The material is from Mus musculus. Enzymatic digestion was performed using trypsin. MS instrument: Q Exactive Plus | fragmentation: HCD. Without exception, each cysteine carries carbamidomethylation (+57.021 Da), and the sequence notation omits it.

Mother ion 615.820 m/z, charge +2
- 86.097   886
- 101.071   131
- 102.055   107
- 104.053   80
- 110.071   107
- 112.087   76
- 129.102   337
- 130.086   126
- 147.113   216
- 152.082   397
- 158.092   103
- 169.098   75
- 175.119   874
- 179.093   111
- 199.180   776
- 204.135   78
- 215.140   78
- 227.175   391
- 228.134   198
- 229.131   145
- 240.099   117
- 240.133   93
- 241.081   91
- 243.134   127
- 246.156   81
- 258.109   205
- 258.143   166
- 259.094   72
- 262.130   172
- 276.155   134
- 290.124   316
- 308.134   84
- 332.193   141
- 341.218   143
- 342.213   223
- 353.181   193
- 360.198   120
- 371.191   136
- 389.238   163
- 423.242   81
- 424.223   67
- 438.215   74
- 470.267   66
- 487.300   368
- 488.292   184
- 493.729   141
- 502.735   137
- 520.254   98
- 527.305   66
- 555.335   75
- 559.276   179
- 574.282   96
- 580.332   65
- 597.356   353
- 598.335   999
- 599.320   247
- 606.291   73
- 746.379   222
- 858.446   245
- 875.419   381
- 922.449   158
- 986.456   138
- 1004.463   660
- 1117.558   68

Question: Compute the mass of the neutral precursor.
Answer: In daltons, 1229.625, from (m/z − 1.00728) × 2.

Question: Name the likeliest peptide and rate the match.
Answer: LLEEEEKNAR
Estimated confidence: almost certain, 99%
Alternatives: n/a

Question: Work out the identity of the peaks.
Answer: 86.097 L/I immonium, 102.055 E immonium, 112.087 R-NH3 immonium, 158.092 y1-NH3, 175.119 y1, 199.180 a2, 215.140 internal LE-CO, 227.175 b2, 229.131 y2-NH3, 240.133 internal EK-H2O, 241.081 internal EE-H2O, 243.134 internal LE, 246.156 y2, 258.143 internal EK, 259.094 internal EE, 360.198 y3, 438.215 y7²⁺, 488.292 y4, 493.729 y8-H2O²⁺, 502.735 y8²⁺, 520.254 b9-NH3²⁺, 559.276 y9²⁺, 599.320 y5-H2O, 746.379 y6, 875.419 y7, 986.456 y8-H2O, 1004.463 y8

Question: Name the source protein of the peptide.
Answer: Cytospin-B (Specc1, Q5SXY1), residues 753 to 762.

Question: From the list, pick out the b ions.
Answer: b2.

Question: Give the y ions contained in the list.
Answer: y1, y2, y3, y4, y6, y7, y8 and y9.

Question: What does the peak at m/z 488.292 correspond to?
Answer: Identity of m/z 488.292: y4 - the last 4 residues (KNAR), charge 1+.